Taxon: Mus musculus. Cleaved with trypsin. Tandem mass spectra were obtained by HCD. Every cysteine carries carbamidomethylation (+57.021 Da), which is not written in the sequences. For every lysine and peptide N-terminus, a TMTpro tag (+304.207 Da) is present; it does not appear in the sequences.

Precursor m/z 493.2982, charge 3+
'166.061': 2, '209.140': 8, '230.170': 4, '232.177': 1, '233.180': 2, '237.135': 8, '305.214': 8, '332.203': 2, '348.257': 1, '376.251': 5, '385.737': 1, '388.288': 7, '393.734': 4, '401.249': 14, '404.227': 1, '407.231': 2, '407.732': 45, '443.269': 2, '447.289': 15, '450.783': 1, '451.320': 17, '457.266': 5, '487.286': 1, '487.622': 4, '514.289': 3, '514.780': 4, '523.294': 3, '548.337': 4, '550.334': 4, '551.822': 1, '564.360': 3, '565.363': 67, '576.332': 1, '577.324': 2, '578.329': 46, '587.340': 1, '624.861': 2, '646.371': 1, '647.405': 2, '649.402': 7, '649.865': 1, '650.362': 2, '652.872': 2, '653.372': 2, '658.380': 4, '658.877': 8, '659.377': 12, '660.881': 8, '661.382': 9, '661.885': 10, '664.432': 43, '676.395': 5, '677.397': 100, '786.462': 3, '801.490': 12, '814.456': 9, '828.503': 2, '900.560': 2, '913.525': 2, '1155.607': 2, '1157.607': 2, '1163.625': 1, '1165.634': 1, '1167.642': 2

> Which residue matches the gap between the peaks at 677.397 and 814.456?
The separation is 137.059, consistent with histidine (H) at residue mass 137.059.

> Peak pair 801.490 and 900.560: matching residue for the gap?
The residue mass of valine (V) is 99.068, which matches the gap of 99.070.

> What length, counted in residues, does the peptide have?
Number of residues: 8.

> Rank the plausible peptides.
{"AAMVHVNK": "high"}

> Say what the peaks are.
209.140: int. VH-CO, 237.135: int. VH, 305.214: tag ion, 348.257: a1, 376.251: b1, 401.249: y4(2+), 407.732: b5(2+), 447.289: b2, 450.783: y5(2+), 451.320: y1, 457.266: b6(2+), 487.622: precursor-NH3(3+), 514.289: b7(2+), 548.337: y2-NH3, 550.334: a3, 551.822: y7(2+), 565.363: y2, 578.329: b3, 647.405: y3-NH3, 649.402: a4, 664.432: y3, 677.397: b4, 786.462: a5, 801.490: y4, 814.456: b5, 900.560: y5, 913.525: b6

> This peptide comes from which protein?
Reticulon-3 (Rtn3, Q9ES97), residues 865 to 872.

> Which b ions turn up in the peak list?
b1, b2, b3, b4, b5, b6 and b7.